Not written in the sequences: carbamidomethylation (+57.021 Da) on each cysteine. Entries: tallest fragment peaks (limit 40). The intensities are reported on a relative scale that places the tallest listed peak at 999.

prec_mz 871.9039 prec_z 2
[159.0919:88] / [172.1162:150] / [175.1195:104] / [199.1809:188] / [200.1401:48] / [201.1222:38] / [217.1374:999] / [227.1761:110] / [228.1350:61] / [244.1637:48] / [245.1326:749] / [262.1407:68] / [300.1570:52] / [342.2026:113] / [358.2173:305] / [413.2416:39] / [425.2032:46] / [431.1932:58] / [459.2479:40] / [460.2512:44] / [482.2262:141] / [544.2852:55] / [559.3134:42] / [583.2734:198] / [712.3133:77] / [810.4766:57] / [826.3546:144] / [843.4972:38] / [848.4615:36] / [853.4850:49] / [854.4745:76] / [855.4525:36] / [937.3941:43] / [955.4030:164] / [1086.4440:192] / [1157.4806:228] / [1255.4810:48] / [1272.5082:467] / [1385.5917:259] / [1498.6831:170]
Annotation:
262.1407  y2 +DK
425.2032  y3 +Y
482.2262  y4 +G
583.2734  y5 +T
712.3133  y6 +E
826.3546  y7 +N
955.4030  y8 +E
1086.4440  y9 +M
1157.4806  y10 +A
1272.5082  y11 +D
1385.5917  y12 +L
1498.6831  y13 +L
245.1326  b2 +MI
358.2173  b3 +L
937.3941  y8-H2O
1255.4810  y11-NH3
217.1374  a2
199.1809  int(IL-CO)
227.1761  int(IL)
300.1570  int(LDA)
342.2026  int(LLD)
413.2416  int(LLDA)
Best candidate: MILLDAMENETGYDK, 0.99
Modified residues: none | Calculated monoisotopic mass: 1741.7903 Da | Precursor error: +1.7 ppm | Intensity explained: 82% | Backbone bonds with an ion: 12 of 14 | From protein: DICER-2 (Dicer-2, D7UT11) | Measured neutral mass: 1741.793 Da | Order not fixed by the main ion series: M1-I2, D14-K15

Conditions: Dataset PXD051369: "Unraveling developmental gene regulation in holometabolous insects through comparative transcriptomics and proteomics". Species: Bombyx mori. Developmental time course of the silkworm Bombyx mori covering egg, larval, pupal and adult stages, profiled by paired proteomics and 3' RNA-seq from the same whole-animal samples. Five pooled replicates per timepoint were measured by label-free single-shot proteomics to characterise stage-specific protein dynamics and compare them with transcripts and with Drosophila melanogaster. Recorded for this sample: material: whole animal; time: pupa, day 3 post-pupation; stage: pupa. Cleaved with trypsin. Peptides were fragmented with HCD and the spectra were recorded on Orbitrap Exploris 480.